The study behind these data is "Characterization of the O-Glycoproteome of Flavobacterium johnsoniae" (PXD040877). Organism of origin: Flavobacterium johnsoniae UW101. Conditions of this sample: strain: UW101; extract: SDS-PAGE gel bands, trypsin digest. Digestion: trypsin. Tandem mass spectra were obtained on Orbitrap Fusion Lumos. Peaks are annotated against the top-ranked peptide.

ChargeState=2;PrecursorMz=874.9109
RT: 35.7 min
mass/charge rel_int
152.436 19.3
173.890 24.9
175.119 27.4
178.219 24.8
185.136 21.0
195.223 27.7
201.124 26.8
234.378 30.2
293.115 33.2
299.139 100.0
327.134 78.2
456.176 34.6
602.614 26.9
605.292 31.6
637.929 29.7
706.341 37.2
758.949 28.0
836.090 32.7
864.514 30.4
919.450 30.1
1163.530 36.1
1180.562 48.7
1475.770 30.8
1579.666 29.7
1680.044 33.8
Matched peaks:
* 201.12 = y2-NH3
* 293.12 = internal YE
* 299.14 = a2
* 327.13 = b2
* 456.18 = b3
* 605.29 = y6
* 706.34 = y7
* 919.45 = y9
* 1163.53 = y11-NH3
* 1180.56 = y11
Likeliest peptide: YYEINFNVTSNEGAK, probable
Molecular formula: C78H113N19O27
Precursor error: +1.1 ppm
Intensity explained: 52%
Protein match: Uncharacterized protein (Fjoh_3246, A5FEV3)
Position in protein: 1003-1017
Organism: Flavobacterium johnsoniae
Measured neutral mass: 1747.807 Da
Order not fixed by the main ion series: N5-F6, N7-V8, S10-K15